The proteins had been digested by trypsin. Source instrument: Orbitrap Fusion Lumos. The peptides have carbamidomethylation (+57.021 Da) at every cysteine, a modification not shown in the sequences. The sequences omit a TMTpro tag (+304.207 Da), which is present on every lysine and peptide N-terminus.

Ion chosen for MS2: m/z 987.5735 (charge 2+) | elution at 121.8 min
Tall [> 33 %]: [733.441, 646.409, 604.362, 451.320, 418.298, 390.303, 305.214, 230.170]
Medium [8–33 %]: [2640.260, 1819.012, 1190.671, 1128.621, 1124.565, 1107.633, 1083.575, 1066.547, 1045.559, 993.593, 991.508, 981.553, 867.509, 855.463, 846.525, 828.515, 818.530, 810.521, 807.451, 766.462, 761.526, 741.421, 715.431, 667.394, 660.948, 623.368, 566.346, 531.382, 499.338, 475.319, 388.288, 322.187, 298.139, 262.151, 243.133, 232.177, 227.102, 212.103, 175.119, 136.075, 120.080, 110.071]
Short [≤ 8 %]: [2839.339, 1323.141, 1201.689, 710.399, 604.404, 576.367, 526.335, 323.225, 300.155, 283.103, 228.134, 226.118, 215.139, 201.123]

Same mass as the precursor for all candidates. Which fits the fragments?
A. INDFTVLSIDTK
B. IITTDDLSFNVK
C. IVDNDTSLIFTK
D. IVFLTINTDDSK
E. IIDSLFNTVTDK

IIDSLFNTVTDK (E). Matches (b and y ions) = 5 for A, 3 for B, 2 for C, 2 for D and 14 for E.

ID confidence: 0.99
Identified fragments: imm. F 120.080, internal SL 201.123, whole tag 305.214, a1 390.303, b1 418.298, y1 451.320, b2 531.382, y2 566.346, b3 646.409, y3 667.394, b4-H2O 715.431, b4 733.441, y4 766.462, a5 818.530, b5-H2O 828.515, b5 846.525, y5 867.509, y6 981.553, b6 993.593, b7 1107.633, y7 1128.621, b8-H2O 1190.671